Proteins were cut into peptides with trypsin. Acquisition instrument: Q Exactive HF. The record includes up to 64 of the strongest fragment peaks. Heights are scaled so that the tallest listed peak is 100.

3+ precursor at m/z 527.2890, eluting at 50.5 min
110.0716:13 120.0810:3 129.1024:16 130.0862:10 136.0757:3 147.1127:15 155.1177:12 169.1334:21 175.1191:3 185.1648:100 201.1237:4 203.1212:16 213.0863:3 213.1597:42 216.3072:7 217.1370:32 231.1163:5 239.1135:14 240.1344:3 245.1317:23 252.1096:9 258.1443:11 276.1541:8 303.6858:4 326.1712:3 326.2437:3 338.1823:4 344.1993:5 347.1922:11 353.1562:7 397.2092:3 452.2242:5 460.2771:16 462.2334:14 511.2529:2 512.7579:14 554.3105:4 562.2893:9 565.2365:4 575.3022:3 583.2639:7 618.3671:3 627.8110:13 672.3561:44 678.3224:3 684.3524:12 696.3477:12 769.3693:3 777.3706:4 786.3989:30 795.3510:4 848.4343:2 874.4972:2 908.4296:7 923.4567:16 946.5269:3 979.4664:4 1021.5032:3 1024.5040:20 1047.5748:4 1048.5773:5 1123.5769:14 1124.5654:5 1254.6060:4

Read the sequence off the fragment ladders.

Precursor (3+) at m/z 527.2890: neutral mass 1578.845 Da.

y ions read from the C-terminal end; the starting point is water plus a proton (19.018):
y1 147.1127: +128.0949 = K
y2 276.1541: +129.0414 = E
y3 347.1922: +71.0381 = A
y4 460.2771: +113.0849 = L/I
y5 575.3022: +115.0251 = D
y6 672.3561: +97.0539 = P
y7 786.3989: +114.0428 = N
y8 923.4567: +137.0578 = H
y9 1024.5040: +101.0473 = T
y10 1123.5769: +99.0729 = V
y11 1254.6060: +131.0291 = M
Step from the final y ion to the whole peptide (MH+): 325.25 = a gap, not read here

Starting from a proton (1.007), the b series reads from the N-terminus:
b2 213.1597: +212.1524 = perhaps L/I + V (order unknown)
b3 326.2437: +113.0840 = L/I

Combined: {212.1524}LMVTHNPDLAEK. These steps give only the mass of each gap. Any L could be I.

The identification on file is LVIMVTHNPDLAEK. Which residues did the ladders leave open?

- LV: calculated 212.152, observed 212.1524
Its calculated mass is 1578.844 Da, and the precursor gives 1578.845.

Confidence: firm
Identified fragments: 147.1127 -> y(1) +K | 276.1541 -> y(2) +E | 347.1922 -> y(3) +A | 460.2771 -> y(4) +L | 575.3022 -> y(5) +D | 672.3561 -> y(6) +P | 786.3989 -> y(7) +N | 923.4567 -> y(8) +H | 462.2334 -> y(8) 2+ | 1024.5040 -> y(9) +T | 512.7579 -> y(9) 2+ | 1123.5769 -> y(10) +V | 562.2893 -> y(10) 2+ | 1254.6060 -> y(11) +M | 627.8110 -> y(11) 2+ | 684.3524 -> y(12) 2+ +I | 213.1597 -> b(2) +LV | 326.2437 -> b(3) +I | 129.1024 -> y(1)-H2O | 130.0862 -> y(1)-NH3 | 258.1443 -> y(2)-H2O | 769.3693 -> y(7)-NH3 | 185.1648 -> a(2) | 201.1237 -> VT internal | 203.1212 -> MV-CO internal | 213.0863 -> PD internal | 217.1370 -> IM-CO internal | 231.1163 -> MV internal | 239.1135 -> TH internal | 245.1317 -> IM internal | 252.1096 -> HN internal | 326.1712 -> PDL internal | 338.1823 -> VTH internal | 344.1993 -> VIM internal | 353.1562 -> THN internal | 397.2092 -> PDLA internal | 452.2242 -> VTHN internal | 110.0716 -> imm(H)